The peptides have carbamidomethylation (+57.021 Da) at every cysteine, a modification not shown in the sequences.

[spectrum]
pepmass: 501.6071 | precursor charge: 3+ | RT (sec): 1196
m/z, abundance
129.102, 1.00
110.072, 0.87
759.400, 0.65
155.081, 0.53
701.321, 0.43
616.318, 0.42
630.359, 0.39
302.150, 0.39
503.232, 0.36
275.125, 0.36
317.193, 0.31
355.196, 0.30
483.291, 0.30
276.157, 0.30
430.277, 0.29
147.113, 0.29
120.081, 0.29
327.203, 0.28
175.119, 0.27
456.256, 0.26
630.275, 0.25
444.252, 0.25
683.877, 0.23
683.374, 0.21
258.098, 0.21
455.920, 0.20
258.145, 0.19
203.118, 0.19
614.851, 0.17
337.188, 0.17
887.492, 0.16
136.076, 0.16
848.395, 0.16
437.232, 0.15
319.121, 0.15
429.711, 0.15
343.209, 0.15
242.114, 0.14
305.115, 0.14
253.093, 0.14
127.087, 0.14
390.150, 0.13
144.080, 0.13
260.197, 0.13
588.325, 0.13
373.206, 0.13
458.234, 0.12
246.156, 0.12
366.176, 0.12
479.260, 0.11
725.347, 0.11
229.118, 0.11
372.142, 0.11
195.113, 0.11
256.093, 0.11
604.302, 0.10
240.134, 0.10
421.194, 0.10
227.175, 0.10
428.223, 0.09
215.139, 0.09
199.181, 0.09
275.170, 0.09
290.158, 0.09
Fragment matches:
y1 +R	175.119
y2 +A	246.156
y3 +A	317.193
y4 +L	430.277
y6 +EA	630.359
y7 +E	759.400
y8 +K	887.492
y8^2	444.252
y11^2 +DLI	614.851
y12^2 +H	683.374
y12^3	455.920
b2 +HH	275.125
b3 +D	390.150
b4 +L	503.232
b5 +I	616.318
b7^2 +KE	437.232
b3-18	372.142
b7-18^2	428.223
a5	588.325
ALAA internal	327.203
HDL internal	366.176
HDLI internal	479.260
imm. H	110.072
y12^3 iso1	456.256
y12^2 iso1	683.877
Best match: HHDLIKEEALAAR
Confidence: 0.99
Theoretical neutral mass: 1501.8001 Da | Precursor mass error: -0.4 ppm | Share of listed intensity explained: 46% | Protein's organism: Psylliodes chrysocephalus | Residues the ladder does not order: E8-A9

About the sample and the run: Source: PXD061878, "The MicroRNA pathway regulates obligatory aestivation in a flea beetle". Sample organism: Psylliodes chrysocephalus. Sample conditions: material: whole body, adult females (pool of 4). Cleaved with trypsin. Instrument and fragmentation method: Q Exactive, HCD.